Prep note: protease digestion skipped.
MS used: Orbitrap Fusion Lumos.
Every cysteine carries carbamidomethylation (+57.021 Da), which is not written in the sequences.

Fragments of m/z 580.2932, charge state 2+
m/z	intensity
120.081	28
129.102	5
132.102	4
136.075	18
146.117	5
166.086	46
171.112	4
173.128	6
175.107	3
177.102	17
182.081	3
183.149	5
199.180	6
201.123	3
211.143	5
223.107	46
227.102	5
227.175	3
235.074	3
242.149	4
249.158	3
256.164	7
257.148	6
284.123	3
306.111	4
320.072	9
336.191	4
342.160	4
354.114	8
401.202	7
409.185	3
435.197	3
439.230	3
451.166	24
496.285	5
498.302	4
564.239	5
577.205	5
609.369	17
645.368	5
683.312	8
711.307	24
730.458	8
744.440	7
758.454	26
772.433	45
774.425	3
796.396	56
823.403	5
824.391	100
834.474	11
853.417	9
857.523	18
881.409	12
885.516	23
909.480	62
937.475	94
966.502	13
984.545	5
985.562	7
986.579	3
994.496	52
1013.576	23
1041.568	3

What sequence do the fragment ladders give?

Charge 2+ and m/z 580.2932 put the neutral mass of the precursor at 1158.572 Da.

y ions, from the C-terminus, starting at water plus a proton (19.018):
y1 166.086: +147.068 = F
y2 223.107: +57.021 = G
y3 336.191: +113.084 = L/I
Last y ion to whole peptide (MH+): 823.39 = an unread stretch

The b series is read from the N-terminus and starts from a proton (1.007):
b? 435.197: +434.190 = an unread stretch
b? 564.239: +129.042 = E
b? 711.307: +147.068 = F
b? 824.391: +113.084 = L/I
b? 937.475: +113.084 = L/I
b? 994.496: +57.021 = G
Remaining mass between the last b ion and MH+ - H2O: 147.07 = F

Partial sequence: (434.190 Da)EFLLGF. Mass does not tell L from I, so L stands for either.

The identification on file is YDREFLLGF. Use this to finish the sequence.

YDR accounts for the 434.190 gap (calc. 434.191).
The whole peptide comes to 1158.571 Da, against 1158.572 measured.

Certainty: 0.99
Peak annotations: y1 166.086, y2 223.107, y3 336.191, b3 435.197, b4 564.239, b5 711.307, b6 824.391, b7 937.475, b8 994.496, a5 683.312, a6 796.396, a7 909.480, a8 966.502, LG internal 171.112, LL-28 internal 199.180, LL internal 227.175, Imm-F 120.081, Imm-Y 136.075